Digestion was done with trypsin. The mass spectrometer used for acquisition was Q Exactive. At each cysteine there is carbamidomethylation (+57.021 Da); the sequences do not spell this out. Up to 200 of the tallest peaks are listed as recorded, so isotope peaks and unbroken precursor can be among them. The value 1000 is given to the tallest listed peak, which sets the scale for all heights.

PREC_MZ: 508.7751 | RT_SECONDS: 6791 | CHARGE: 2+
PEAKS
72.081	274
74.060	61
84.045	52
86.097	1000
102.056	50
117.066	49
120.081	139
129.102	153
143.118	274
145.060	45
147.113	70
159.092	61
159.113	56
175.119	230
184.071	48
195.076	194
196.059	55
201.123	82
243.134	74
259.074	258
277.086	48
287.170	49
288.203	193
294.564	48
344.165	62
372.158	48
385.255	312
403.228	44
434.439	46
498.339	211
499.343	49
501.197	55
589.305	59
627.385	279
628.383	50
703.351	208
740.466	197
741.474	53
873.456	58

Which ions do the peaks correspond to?
  175.119 y1
  288.203 y2
  385.255 y3
  498.339 y4
  627.385 y5
  740.466 y6
  277.086 b2
  259.074 b2-H2O
  372.158 b3-H2O
  501.197 b4-H2O
  102.056 a1
  243.134 internal-IE
  84.045 immonium E-H2O
  86.097 immonium L/I
  499.343 y4 13C
  628.383 y5 13C
  741.474 y6 13C

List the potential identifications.
- EM(ox)IELPLR | 99%

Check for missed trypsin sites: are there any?
Missed sites: 0.

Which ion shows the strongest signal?
The signal at m/z 86.097 is annotated immonium L/I: the immonium ion of leucine or isoleucine.

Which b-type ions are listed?
b2.